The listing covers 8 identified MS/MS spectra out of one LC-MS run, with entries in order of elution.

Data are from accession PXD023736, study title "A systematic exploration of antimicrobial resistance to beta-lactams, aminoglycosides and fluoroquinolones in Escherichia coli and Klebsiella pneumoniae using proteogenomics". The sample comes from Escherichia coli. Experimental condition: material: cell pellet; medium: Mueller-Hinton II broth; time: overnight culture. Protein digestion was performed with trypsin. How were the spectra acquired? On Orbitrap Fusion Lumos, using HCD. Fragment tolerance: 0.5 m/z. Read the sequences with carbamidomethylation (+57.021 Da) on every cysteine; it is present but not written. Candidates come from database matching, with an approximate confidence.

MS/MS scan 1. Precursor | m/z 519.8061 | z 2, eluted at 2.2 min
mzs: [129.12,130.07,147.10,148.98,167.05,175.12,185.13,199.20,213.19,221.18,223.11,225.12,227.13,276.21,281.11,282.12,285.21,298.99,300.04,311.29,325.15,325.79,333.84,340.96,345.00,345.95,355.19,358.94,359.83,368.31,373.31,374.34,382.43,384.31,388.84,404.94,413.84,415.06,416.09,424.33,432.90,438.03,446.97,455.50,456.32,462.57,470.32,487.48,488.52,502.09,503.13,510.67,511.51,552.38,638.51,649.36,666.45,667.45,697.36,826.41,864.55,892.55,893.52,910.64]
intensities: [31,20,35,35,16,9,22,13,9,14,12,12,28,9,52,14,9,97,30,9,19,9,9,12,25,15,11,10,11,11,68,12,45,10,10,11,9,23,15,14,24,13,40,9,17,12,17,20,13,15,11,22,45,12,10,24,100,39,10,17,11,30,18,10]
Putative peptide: KRVPANPEK
Match confidence: high, 99%
Could also be: none in contention
PTMs: none
Explained intensity: 38%
Backbone bonds with an ion: 7 of 8
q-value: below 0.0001
Interpreted peaks: 147.10 [y1] | 276.21 [y2] | 373.31 [y3] | 487.48 [y4] | 910.64 [y8] | 285.21 [b2] | 384.31 [b3] | 552.38 [b5] | 666.45 [b6] | 382.43 [b7++] | 892.55 [b8] | 129.12 [y1-H2O] | 355.19 [y3-H2O] | 649.36 [b6-NH3] | 446.97 [b8++ or y8-H2O++] | 374.34 [y3 isotope] | 667.45 [b6 isotope] | 893.52 [b8 isotope]

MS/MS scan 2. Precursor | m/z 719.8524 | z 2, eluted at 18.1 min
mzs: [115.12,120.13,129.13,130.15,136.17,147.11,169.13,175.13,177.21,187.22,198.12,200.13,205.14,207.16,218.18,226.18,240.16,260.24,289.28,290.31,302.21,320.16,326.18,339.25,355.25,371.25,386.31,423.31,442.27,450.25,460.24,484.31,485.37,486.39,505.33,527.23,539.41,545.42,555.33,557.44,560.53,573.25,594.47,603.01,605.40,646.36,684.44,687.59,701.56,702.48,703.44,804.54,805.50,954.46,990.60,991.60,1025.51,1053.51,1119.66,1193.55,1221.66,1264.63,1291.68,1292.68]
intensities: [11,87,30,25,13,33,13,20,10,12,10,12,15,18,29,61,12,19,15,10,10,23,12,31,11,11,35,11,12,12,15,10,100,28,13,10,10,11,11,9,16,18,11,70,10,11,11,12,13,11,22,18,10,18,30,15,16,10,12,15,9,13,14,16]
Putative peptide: FGDEGEYRVPAAK
Match confidence: high, 99%
Could also be: none in contention
PTMs: none
Explained intensity: 46%
Backbone bonds with an ion: 10 of 12
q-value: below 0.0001
Interpreted peaks: 147.11 [y1] | 218.18 [y2] | 289.28 [y3] | 386.31 [y4] | 485.37 [y5] | 804.54 [y7] | 990.60 [y9] | 1119.66 [y10] | 560.53 [y10++] | 1291.68 [y12] | 646.36 [y12++] | 205.14 [b2] | 320.16 [b3] | 954.46 [b8] | 1053.51 [b9] | 1221.66 [b11] | 1292.68 [b12] | 129.13 [y1-H2O] | 200.13 [y2-H2O] | 187.22 [b2-H2O] | 302.21 [b3-H2O] | 177.21 [a2] | 1025.51 [a9] | 1264.63 [a12] | 136.17 [imm(Y)] | 486.39 [y5 isotope] | 805.50 [y7 isotope] | 991.60 [y9 isotope]

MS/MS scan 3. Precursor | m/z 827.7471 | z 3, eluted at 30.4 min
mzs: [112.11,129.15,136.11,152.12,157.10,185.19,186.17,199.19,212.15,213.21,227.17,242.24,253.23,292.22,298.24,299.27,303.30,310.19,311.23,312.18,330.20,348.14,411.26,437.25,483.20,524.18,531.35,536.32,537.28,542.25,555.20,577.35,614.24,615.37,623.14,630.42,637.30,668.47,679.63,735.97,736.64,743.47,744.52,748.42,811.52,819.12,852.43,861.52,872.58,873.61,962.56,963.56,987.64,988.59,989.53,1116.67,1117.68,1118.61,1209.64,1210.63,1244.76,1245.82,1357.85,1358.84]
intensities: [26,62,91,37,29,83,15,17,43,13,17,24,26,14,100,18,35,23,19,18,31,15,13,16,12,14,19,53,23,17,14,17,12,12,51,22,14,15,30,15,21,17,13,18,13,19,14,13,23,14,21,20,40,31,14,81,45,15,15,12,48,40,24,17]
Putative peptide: KGYIANTLTPNVGDANSQTPEYK
Match confidence: fairly high, 90%
Could also be: none in contention
PTMs: none
Explained intensity: 23%
Backbone bonds with an ion: 8 of 22
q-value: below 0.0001
Interpreted peaks: 310.19 [y2] | 536.32 [y4] | 637.30 [y5] | 852.43 [y7] | 1209.64 [y11] | 748.42 [b7] | 861.52 [b8] | 962.56 [b9] | 129.15 [y1-H2O] | 292.22 [y2-H2O] | 630.42 [b6-NH3] | 136.11 [imm(Y)] | 537.28 [y4 isotope] | 1210.63 [y11 isotope]

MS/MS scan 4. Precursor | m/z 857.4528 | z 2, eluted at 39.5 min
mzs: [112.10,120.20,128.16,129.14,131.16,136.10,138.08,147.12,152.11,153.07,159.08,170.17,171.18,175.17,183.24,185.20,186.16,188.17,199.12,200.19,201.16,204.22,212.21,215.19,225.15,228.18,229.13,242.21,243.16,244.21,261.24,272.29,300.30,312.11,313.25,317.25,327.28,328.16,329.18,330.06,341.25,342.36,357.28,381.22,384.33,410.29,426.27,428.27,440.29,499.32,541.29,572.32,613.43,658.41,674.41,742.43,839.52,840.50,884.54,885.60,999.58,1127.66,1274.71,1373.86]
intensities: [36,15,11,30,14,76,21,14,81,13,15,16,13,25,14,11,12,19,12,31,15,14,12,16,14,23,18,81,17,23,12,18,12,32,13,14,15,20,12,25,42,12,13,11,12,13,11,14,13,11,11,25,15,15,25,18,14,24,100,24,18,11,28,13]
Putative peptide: IQVVFQDPNSSLNPR
Match confidence: high, 99%
Could also be: none in contention
PTMs: none
Explained intensity: 30%
Backbone bonds with an ion: 9 of 14
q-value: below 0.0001
Interpreted peaks: 175.17 [y1] | 272.29 [y2] | 499.32 [y4] | 884.54 [y8] | 999.58 [y9] | 1127.66 [y10] | 1274.71 [y11] | 1373.86 [y12] | 242.21 [b2] | 341.25 [b3] | 440.29 [b4] | 225.15 [b2-NH3] | 120.20 [imm(F)] | 885.60 [y8 isotope]

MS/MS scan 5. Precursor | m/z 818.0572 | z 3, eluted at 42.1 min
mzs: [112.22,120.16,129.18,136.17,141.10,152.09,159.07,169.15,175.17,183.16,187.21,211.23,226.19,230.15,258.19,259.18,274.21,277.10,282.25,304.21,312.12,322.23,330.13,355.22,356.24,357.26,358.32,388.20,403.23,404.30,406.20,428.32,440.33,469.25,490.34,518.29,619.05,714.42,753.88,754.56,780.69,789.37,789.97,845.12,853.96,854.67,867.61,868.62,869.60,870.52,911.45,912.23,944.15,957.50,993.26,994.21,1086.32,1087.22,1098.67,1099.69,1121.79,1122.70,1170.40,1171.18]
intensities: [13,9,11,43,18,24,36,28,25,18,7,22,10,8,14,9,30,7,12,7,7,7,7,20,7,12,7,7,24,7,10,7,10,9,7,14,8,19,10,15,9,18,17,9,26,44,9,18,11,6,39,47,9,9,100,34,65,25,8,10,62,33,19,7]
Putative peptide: IPAWYDEAGNVYVGRNEDEVR
Match confidence: high, 99%
Could also be: none in contention
PTMs: none
Explained intensity: 50%
Backbone bonds with an ion: 13 of 20
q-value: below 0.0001
Interpreted peaks: 175.17 [y1] | 274.21 [y2] | 403.23 [y3] | 518.29 [y4] | 619.05 [y10++] | 753.88 [y13++] | 789.37 [y14++] | 853.96 [y15++] | 911.45 [y16++] | 993.26 [y17++] | 1086.32 [y18++] | 1121.79 [y19++] | 1170.40 [y20++] | 211.23 [b2] | 282.25 [b3] | 957.50 [y8-NH3] | 845.12 [y15-H2O++] | 183.16 [a2] | 780.69 [y20+++ or y14-H2O++] | 136.17 [imm(Y)] | 159.07 [imm(W)] | 404.30 [y3 isotope]

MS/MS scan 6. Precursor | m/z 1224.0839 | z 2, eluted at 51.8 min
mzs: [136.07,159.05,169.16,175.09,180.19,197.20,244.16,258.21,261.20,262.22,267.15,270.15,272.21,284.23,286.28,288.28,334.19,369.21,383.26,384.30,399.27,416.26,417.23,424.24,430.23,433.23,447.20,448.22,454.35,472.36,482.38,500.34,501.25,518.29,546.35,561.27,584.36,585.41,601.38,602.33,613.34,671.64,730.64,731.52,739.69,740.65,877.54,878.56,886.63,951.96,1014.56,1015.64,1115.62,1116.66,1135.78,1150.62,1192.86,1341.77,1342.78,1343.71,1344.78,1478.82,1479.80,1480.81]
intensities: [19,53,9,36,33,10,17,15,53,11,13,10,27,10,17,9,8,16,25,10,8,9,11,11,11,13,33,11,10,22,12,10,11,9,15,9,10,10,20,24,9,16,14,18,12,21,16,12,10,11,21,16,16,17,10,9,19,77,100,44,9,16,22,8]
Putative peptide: IM(ox)WVMYEHPETHFEELALR
Match confidence: high, 99%
Could also be: none in contention
PTMs: oxidation on M2
Explained intensity: 44%
Backbone bonds with an ion: 13 of 18
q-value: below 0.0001
Interpreted peaks: 175.09 [y1] | 288.28 [y2] | 472.36 [y4] | 601.38 [y5] | 877.54 [y7] | 1014.56 [y8] | 1115.62 [y9] | 1341.77 [y11] | 671.64 [y11++] | 1478.82 [y12] | 261.20 [b2] | 447.20 [b3] | 546.35 [b4] | 602.33 [b9++] | 270.15 [y2-H2O] | 454.35 [y4-H2O] | 584.36 [y5-NH3] | 518.29 [a4] | 136.07 [imm(Y)] | 159.05 [imm(W)] | 448.22 [b3 isotope] | 878.56 [y7 isotope] | 1015.64 [y8 isotope]

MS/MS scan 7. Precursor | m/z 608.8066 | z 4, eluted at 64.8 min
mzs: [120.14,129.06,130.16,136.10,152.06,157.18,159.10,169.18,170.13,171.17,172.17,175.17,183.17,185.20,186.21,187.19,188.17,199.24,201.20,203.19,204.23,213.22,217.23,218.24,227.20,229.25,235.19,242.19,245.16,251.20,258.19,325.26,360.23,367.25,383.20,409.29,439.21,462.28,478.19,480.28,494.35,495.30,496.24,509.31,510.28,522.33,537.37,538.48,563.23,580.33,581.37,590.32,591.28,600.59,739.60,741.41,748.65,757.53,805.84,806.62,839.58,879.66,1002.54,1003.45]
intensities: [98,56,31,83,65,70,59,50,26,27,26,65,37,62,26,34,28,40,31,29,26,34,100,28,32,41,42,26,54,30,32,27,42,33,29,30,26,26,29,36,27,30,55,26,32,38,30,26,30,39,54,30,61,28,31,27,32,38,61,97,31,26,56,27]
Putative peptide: LAMLDMFPHTGHLESMVLFSR
Match confidence: fairly high, 90%
Could also be: none in contention
PTMs: none
Explained intensity: 22%
Backbone bonds with an ion: 9 of 20
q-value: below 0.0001
Interpreted peaks: 175.17 [y1] | 409.29 [y3] | 522.33 [y4] | 839.58 [y7] | 757.53 [y13++] | 805.84 [y14++] | 879.66 [y15++] | 1002.54 [y17++] | 185.20 [b2] | 157.18 [a2 or y1-H2O] | 120.14 [imm(F)]

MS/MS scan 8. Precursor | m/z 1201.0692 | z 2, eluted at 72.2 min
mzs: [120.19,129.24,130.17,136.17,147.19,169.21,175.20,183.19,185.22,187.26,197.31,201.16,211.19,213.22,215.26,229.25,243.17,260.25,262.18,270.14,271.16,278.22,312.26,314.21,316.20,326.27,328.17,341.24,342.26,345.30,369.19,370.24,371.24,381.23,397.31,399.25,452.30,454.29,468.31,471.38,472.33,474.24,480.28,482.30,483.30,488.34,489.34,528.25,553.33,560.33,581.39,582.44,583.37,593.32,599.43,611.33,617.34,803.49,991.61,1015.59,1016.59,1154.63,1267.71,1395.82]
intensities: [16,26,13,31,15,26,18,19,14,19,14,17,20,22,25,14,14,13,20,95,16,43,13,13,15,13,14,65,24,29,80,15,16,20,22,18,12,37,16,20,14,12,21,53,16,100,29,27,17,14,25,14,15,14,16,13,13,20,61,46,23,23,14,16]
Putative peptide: IEPGDVLVTDMTDPDWEPIMK
Match confidence: fairly high, 90%
Could also be: none in contention
PTMs: none
Explained intensity: 36%
Backbone bonds with an ion: 9 of 20
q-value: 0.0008
Interpreted peaks: 147.19 [y1] | 278.22 [y2] | 488.34 [y4] | 617.34 [y5] | 803.49 [y6] | 1015.59 [y8] | 243.17 [b2] | 397.31 [b4] | 611.33 [b6] | 129.24 [y1-H2O] | 260.25 [y2-H2O] | 471.38 [y4-NH3] | 599.43 [y5-H2O] | 593.32 [b6-H2O] | 215.26 [a2] | 312.26 [a3] | 369.19 [a4] | 583.37 [a6] | 489.34 [y4 isotope] | 1016.59 [y8 isotope]